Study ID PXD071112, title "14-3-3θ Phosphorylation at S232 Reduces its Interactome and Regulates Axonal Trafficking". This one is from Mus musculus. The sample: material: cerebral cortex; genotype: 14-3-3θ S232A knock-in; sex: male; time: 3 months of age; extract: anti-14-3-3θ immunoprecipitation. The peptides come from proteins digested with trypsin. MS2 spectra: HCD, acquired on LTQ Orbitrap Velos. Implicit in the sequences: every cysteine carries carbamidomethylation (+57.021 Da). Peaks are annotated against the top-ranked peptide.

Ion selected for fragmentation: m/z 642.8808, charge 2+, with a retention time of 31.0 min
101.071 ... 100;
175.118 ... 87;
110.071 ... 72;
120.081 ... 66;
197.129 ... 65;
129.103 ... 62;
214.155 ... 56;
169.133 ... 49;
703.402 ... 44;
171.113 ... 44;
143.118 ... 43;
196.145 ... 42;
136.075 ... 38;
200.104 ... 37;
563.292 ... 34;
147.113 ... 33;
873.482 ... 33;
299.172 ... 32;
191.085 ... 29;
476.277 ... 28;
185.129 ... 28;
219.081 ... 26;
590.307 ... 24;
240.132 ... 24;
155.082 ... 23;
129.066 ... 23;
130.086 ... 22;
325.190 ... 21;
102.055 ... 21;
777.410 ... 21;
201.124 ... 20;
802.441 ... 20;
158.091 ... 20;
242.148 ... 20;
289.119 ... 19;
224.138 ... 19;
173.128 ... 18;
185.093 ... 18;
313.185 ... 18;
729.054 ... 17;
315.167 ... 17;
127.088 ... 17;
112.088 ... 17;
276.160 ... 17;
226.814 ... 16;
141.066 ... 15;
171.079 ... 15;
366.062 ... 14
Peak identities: {"y1+": 147.113, "y2+": 276.160, "y4+": 476.277, "y5+": 590.307, "y6+": 703.402, "y7+": 802.441, "y8+": 873.482, "b2+": 171.113, "b3+": 299.172, "y1-H2O+": 129.103, "y1-NH3+": 130.086, "a2+": 143.118, "internal-AQL": 313.185, "internal-INS": 315.167, "Imm-Q": 101.071, "Imm-E": 102.055}
Best match: VAQLAVINSLEK - 99%
Elemental formula: C57H101N15O18 | Intensity explained: 36% | Backbone bonds with an ion: 9 of 11 | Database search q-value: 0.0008 | Order not shown by the fragments: V1-A2, S9-L10